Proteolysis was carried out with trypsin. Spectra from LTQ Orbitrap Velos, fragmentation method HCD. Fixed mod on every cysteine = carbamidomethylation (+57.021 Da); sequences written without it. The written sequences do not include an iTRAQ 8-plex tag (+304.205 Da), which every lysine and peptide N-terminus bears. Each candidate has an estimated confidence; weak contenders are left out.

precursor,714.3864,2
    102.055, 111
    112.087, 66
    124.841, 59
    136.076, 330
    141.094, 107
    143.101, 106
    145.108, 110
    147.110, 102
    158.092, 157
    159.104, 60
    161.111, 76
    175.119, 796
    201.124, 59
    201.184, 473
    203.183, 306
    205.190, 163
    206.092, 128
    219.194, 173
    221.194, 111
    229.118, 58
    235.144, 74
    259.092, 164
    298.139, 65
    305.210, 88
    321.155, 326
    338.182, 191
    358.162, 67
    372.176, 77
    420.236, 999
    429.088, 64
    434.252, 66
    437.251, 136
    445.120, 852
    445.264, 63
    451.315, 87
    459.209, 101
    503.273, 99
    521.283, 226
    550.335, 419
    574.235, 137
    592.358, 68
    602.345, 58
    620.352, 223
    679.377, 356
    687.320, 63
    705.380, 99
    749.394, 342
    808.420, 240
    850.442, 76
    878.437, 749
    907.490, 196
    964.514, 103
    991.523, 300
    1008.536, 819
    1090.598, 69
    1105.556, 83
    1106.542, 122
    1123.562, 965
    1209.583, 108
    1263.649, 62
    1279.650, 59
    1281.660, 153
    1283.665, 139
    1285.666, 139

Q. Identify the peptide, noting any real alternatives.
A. DTVEEIVYR
Posterior probability: 0.99
Other candidates: none close

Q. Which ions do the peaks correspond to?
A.
102.055,immonium E
112.087,immonium R-NH3
136.076,immonium Y
158.092,y1-NH3
175.119,y1
201.124,internal TV
229.118,internal VE
259.092,internal EE
305.210,cleaved tag
321.155,y2-NH3
338.182,y2
358.162,internal VEE
372.176,internal EEI
420.236,b1
437.251,y3
459.209,internal TVEE
503.273,b2-H2O
521.283,b2
550.335,y4
592.358,a3
602.345,b3-H2O
620.352,b3
679.377,y5
705.380,precursor-H2O²⁺
749.394,b4
808.420,y6
850.442,a5
878.437,b5
907.490,y7
991.523,b6
1008.536,y8
1090.598,b7

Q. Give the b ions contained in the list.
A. b1, b2, b3, b4, b5, b6 and b7.